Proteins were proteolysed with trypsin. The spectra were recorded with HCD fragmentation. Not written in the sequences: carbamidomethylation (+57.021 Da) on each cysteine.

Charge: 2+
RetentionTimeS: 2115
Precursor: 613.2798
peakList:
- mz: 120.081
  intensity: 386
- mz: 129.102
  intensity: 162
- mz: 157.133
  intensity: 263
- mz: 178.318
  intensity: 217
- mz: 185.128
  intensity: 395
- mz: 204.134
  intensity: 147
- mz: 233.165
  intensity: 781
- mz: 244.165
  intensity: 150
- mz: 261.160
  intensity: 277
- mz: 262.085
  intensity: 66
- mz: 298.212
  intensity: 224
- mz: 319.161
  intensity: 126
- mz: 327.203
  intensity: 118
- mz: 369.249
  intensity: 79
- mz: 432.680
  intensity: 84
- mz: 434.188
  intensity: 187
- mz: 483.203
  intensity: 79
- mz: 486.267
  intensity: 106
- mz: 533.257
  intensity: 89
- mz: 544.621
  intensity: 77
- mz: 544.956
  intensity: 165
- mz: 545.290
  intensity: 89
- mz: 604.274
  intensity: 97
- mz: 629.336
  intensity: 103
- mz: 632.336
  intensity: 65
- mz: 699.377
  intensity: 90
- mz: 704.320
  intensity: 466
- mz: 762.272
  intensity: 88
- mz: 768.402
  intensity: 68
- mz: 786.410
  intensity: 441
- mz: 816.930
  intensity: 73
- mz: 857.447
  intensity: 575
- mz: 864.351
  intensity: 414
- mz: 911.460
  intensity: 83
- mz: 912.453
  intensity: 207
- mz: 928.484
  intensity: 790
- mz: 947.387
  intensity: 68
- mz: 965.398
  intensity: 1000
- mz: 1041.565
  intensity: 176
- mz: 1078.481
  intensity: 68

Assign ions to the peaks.
- 204.134: y2 +GK
- 319.161: y3 +D
- 434.188: y4 +D
- 533.257: y5 +V
- 704.320: y7 +GN
- 864.351: y8 +C
- 432.680: y8++
- 965.398: y9 +T
- 483.203: y9++
- 1078.481: y10 +L
- 261.160: b2 +FL
- 129.102: y1-H2O
- 947.387: y9-H2O
- 233.165: a2
- 604.274: parent-H2O++
- 262.085: internal TC
- 120.081: Imm-F

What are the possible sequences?
FLTCGNVDDGK, 98%
Likely co-fragmented peptide: ALIAASNVNQPK/2 at m/z 613.35, with b2 185.128, y2 244.165, b3 298.212, b4 369.249, y4 486.267, y6 699.377, y7 786.410, y8 857.447, y9 928.484, y10 1041.565